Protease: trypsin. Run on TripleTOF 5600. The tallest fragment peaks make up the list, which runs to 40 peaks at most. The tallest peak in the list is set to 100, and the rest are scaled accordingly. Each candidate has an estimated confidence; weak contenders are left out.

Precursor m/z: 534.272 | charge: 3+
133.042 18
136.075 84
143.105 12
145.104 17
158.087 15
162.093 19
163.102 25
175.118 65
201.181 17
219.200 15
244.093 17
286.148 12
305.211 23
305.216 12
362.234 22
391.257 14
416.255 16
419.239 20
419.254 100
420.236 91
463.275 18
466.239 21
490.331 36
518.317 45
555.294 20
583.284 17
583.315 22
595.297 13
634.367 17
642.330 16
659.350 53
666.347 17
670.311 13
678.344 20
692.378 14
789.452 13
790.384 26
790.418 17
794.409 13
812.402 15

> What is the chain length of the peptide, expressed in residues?
Residues: 12.

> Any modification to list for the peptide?
Yes. Modification list: an iTRAQ 8-plex tag on the N-terminus and carbamidomethylation on C4.

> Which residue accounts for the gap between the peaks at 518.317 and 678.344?
Gap: 160.027 | Match: cysteine (C) with carbamidomethylation | Residue mass: 160.031

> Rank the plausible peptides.
(itraq8)-GGVC(cam)LNTEGSFR
Estimated confidence: 99%

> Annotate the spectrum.
imm(C(cam)) (133.042); y1 (175.118); cleaved tag (305.211); b1 (362.234); a2 (391.257); b2 (419.254); y4 (466.239); a3 (490.331); b3 (518.317); b4 (678.344)

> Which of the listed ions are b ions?
b1, b2, b3 and b4.